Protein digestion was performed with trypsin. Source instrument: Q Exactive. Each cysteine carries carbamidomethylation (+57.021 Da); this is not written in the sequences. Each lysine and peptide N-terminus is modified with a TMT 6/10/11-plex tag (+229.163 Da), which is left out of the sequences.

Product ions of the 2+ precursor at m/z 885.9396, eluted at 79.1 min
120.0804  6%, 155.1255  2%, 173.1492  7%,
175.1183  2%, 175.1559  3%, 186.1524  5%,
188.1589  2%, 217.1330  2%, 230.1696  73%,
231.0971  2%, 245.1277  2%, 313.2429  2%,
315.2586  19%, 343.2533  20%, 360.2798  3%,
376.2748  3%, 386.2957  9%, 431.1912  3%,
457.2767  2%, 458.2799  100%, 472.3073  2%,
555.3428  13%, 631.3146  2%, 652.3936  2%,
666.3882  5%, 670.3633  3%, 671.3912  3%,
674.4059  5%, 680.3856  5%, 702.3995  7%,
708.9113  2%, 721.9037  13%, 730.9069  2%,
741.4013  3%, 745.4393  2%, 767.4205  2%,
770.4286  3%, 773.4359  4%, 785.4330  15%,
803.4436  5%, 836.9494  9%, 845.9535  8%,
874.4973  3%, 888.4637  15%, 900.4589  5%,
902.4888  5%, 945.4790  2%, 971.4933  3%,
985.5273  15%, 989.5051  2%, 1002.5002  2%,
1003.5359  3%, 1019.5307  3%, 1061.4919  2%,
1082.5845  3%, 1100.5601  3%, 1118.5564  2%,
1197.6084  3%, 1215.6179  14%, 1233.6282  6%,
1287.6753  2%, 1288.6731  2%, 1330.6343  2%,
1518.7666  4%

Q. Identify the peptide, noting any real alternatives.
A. LDPFADGGKT[Phospho]PD - high, 99%

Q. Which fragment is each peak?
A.
120.0804 → imm. F
217.1330 → internal-PF-CO
230.1696 → intact tag
231.0971 → y2
245.1277 → internal-PF
315.2586 → a1
343.2533 → b1
431.1912 → internal-DPFA
458.2799 → b2
472.3073 → internal-GGK
671.3912 → y4-H3PO4
674.4059 → a4
680.3856 → b9^2
702.3995 → b4
721.9037 → b10-H3PO4^2
745.4393 → a5
770.4286 → b11-H3PO4^2
773.4359 → b5
785.4330 → y6-H3PO4
836.9494 → precursor-H3PO4^2
888.4637 → b6
900.4589 → y7-H3PO4
945.4790 → b7
971.4933 → y8-H3PO4
1002.5002 → b8
1118.5564 → y9-H3PO4
1215.6179 → y10-H3PO4
1330.6343 → y11-H3PO4

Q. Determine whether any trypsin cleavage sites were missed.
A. The number of missed sites is 1: after K9.

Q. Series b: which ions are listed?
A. b1, b2, b4, b5, b6, b7, b8 and b9.